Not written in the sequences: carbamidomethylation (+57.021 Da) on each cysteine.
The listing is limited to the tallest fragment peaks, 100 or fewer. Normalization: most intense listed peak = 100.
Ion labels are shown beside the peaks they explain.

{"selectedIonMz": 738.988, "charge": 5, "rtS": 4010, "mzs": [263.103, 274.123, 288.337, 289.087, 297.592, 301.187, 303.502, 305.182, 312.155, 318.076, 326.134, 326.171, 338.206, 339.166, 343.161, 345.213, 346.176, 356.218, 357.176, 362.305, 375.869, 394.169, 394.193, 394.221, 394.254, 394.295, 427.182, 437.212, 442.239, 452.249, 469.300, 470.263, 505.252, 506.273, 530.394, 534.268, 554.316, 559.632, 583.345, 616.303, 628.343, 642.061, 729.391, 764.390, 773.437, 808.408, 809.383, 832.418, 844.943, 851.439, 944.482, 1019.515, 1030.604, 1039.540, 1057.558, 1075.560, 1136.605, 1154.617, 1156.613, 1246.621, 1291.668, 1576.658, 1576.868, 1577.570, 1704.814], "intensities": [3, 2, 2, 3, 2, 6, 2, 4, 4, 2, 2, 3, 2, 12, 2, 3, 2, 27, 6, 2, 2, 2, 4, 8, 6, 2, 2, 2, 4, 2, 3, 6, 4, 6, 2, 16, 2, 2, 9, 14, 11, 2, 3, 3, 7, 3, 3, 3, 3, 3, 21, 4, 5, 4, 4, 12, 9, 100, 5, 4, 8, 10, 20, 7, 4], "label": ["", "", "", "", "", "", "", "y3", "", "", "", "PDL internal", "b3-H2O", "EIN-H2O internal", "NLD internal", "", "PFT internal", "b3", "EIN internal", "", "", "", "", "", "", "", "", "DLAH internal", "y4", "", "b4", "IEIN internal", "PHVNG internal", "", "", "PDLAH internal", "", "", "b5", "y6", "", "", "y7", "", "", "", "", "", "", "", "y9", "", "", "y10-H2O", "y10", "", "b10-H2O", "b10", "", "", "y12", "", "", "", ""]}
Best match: IIEINLDTLEPHVNGPFTPDLAHPISQLSSHASK - 0.90
Monoisotopic mass: 3689.9053 Da; Matched intensity: 60%; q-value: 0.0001; Organism: Schistosoma mansoni

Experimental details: Taxon: Schistosoma mansoni. Recorded for this sample: material: esophageal fragment; time: adult, 45 days after mouse infection. For digestion, trypsin was used.